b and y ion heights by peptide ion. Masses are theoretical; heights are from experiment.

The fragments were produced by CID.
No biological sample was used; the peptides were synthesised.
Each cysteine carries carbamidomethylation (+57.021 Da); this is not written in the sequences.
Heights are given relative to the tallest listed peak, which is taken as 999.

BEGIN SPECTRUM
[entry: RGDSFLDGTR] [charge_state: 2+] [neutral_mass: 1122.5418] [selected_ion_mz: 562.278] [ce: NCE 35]
(175.119 67) "y1", (214.130 18) "b2", (276.167 18) "y2", (281.153 3) "y5++", (282.132 2) "b5++", (329.157 297) "b3", (333.188 775) "y3", (338.674 1) "b6++"
(396.188 8) "b7++", (416.189 26) "b4", (424.698 3) "b8++", (448.215 72) "y4", (475.222 10) "b9++", (484.228 4) "y9++", (676.341 68) "b6", (708.367 17) "y6"
(791.368 999) "b7", (795.400 366) "y7", (848.390 26) "b8", (910.427 19) "y8", (949.437 55) "b9", (967.448 61) "y9"
END SPECTRUM

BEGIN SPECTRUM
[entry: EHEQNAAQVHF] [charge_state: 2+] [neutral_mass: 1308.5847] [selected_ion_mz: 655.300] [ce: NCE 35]
(267.109 255) "b2", (301.158 48) "y5++", (303.145 500) "y2", (355.149 34) "b6++", (396.151 181) "b3", (402.214 246) "y3", (454.696 37) "b8++", (504.231 51) "b9++"
(522.249 111) "y9++", (524.210 100) "b4", (530.272 329) "y4", (572.760 999) "b10++", (590.778 444) "y10++", (601.309 487) "y5", (638.253 666) "b5", (672.346 360) "y6"
(709.290 101) "b6", (780.327 146) "b7", (786.389 346) "y7", (908.386 137) "b8", (914.448 263) "y8", (1007.454 287) "b9", (1043.490 646) "y9", (1144.513 11) "b10"
(1180.549 7) "y10"
END SPECTRUM

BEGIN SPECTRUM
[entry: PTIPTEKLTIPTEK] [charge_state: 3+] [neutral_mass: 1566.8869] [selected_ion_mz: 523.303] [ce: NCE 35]
(147.113 1) "y1", (189.105 3) "y3++", (199.108 156) "b2", (237.632 16) "y4++", (276.155 19) "y2", (294.174 248) "y5++", (312.192 103) "b3", (377.203 21) "y3"
(384.219 14) "b7++", (401.239 68) "y7++", (440.761 97) "b8++", (465.287 88) "y8++", (474.256 425) "y4", (491.284 47) "b9++", (510.292 33) "b5", (529.808 16) "y9++"
(547.826 12) "b10++", (580.332 53) "y10++", (587.340 172) "y5", (596.353 19) "b11++", (628.858 999) "y11++", (639.335 142) "b6", (646.877 9) "b12++", (685.401 869) "y12++"
(688.388 455) "y6", (711.398 77) "b13++", (735.924 525) "y13++", (767.430 124) "b7", (801.472 242) "y7", (880.514 19) "b8", (929.567 24) "y8", (981.562 18) "b9"
(1058.609 13) "y9", (1094.646 22) "b10", (1159.657 4) "y10", (1256.710 12) "y11", (1292.746 1) "b12"
END SPECTRUM

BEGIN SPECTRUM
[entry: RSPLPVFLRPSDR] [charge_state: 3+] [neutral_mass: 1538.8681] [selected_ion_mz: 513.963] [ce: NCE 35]
(171.100 1) "b3++", (175.119 165) "y1", (189.093 1) "y3++", (237.619 5) "y4++", (244.140 17) "b2", (276.169 21) "b5++", (290.146 5) "y2", (315.670 6) "y5++"
(341.193 3) "b3", (372.212 13) "y6++", (377.178 6) "y3", (399.237 12) "b7++", (445.746 4) "y7++", (454.277 134) "b4", (474.231 151) "y4", (495.280 30) "y8++"
(533.830 89) "b9++", (543.806 72) "y9++", (551.330 5) "b5", (582.356 5) "b10++", (600.348 10) "y10++", (625.872 19) "b11++", (630.332 7) "y5", (648.875 193) "y11++"
(650.398 107) "b6", (683.385 999) "b12++", (692.391 184) "y12++", (743.416 4) "y6", (797.467 44) "b7", (890.484 2) "y7", (910.551 14) "b8", (1066.652 1) "b9"
(1086.605 3) "y9", (1199.690 1) "y10", (1296.742 1) "y11", (1365.764 1) "b12"
END SPECTRUM

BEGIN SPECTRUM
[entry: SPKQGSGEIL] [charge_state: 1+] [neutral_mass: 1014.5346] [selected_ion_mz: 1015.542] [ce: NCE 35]
(313.187 22) "b3", (374.229 1) "y3", (431.250 2) "y4", (441.246 90) "b4", (498.267 23) "b5", (518.282 3) "y5", (575.304 18) "y6", (585.299 39) "b6"
(642.321 28) "b7", (703.362 119) "y7", (771.363 256) "b8", (831.457 999) "y8", (884.447 716) "b9", (928.510 35) "y9"
END SPECTRUM